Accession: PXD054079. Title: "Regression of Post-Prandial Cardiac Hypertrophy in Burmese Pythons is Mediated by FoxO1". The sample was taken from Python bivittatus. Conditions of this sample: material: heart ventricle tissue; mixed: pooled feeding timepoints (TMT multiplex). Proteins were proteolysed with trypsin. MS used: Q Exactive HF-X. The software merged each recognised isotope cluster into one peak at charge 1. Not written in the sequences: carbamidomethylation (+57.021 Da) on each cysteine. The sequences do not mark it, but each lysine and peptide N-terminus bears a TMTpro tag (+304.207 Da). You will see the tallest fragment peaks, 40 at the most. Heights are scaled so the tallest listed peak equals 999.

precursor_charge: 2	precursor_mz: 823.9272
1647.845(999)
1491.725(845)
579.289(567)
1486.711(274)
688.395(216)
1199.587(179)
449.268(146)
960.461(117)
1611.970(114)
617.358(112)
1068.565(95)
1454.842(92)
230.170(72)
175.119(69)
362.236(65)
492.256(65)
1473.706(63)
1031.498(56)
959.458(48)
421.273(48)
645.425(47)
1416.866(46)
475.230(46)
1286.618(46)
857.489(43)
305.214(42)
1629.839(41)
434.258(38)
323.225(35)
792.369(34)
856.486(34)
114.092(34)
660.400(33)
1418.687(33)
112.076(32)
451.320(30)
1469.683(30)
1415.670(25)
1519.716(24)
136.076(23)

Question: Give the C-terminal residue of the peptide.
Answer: Residue: arginine (R).

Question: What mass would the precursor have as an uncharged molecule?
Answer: Multiplying (m/z − 1.00728) by 2 gives a neutral mass of 1645.840 Da.

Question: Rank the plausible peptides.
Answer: GSPAAPAPDSPGYR
Probability correct: 0.99

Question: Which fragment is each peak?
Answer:
y1 +R	175.119
y4 +PGY	492.256
y5 +S	579.289
y9	959.458
b1 +G	362.236
b2 +S	449.268
b4 +PA	617.358
b5 +A	688.395
b7 +PA	856.486
b9 +PD	1068.565
y4-NH3	475.230
a2	421.273
a5	660.400
Imm-Y	136.076
cleaved tag	305.214

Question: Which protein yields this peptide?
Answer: cAMP-dependent protein kinase catalytic subunit PRKX (PRKX, A0A9F2WHW7), residues 39 to 52.

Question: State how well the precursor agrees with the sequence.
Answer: Using the theoretical m/z of 823.9265, one obtains an error of +0.8 ppm.